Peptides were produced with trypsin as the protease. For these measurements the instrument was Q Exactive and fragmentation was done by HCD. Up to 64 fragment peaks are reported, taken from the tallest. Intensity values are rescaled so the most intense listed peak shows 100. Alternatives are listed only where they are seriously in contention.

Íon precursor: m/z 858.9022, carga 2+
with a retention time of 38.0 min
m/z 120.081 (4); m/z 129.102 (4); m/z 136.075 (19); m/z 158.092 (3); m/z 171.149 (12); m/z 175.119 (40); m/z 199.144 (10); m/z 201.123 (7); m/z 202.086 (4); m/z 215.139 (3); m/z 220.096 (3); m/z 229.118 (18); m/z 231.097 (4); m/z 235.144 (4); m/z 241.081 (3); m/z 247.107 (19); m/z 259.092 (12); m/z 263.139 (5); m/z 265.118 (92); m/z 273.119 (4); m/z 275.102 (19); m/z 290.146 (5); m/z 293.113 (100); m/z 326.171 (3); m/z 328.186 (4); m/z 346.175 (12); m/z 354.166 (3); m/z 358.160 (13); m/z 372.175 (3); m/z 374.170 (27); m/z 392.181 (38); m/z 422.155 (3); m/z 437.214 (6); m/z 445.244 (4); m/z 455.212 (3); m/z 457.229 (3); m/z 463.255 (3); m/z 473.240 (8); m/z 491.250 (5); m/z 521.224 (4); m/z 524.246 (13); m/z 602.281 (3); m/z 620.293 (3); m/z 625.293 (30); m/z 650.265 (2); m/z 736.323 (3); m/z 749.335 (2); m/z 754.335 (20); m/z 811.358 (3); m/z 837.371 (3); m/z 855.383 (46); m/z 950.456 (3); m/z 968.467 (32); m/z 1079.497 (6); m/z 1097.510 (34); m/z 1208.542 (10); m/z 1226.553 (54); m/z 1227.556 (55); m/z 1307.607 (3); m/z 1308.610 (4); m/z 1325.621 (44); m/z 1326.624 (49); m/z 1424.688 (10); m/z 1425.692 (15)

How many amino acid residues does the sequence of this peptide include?
Residues: 14.

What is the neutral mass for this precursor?
1715.790 Da, where the mass equals 2 times (m/z − 1.00728).

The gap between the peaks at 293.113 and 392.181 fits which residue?
Delta = 99.068; match: valine (V) (residue mass 99.068).

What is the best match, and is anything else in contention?
1. EYVVEELTETSFDR, 99%

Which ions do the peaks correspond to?
| m/z | ion |
|---|---|
| 175.12 | y1 |
| 290.15 | y2 |
| 437.21 | y3 |
| 524.25 | y4 |
| 625.29 | y5 |
| 754.34 | y6 |
| 855.38 | y7 |
| 968.47 | y8 |
| 1097.51 | y9 |
| 1226.55 | y10 |
| 1325.62 | y11 |
| 1424.69 | y12 |
| 293.11 | b2 |
| 392.18 | b3 |
| 491.25 | b4 |
| 620.29 | b5 |
| 749.34 | b6 |
| 158.09 | y1-NH3 |
| 273.12 | y2-NH3 |
| 736.32 | y6-H2O |
| 837.37 | y7-H2O |
| 950.46 | y8-H2O |
| 1079.50 | y9-H2O |
| 1208.54 | y10-H2O |
| 1307.61 | y11-H2O |
| 275.10 | b2-H2O |
| 374.17 | b3-H2O |
| 473.24 | b4-H2O |
| 602.28 | b5-H2O |
| 265.12 | a2 |
| 463.26 | a4 |
| 171.15 | VV-CO internal |
| 199.14 | VV internal |
| 201.12 | VE-CO internal |
| 215.14 | LT internal |
| 229.12 | VE internal |
| 231.10 | TE internal |
| 235.14 | YV-CO internal |
| 241.08 | EE-H2O internal |
| 259.09 | EE internal |
| 263.14 | YV internal |
| 328.19 | VVE internal |
| 354.17 | EEL-H2O internal |
| 358.16 | VEE internal |
| 372.18 | EEL internal |
| 457.23 | VVEE internal |
| 120.08 | Imm-F |
| 136.08 | Imm-Y |
| 1227.56 | y10 iso1 |
| 1308.61 | y11-H2O iso1 |
| 1326.62 | y11 iso1 |
| 1425.69 | y12 iso1 |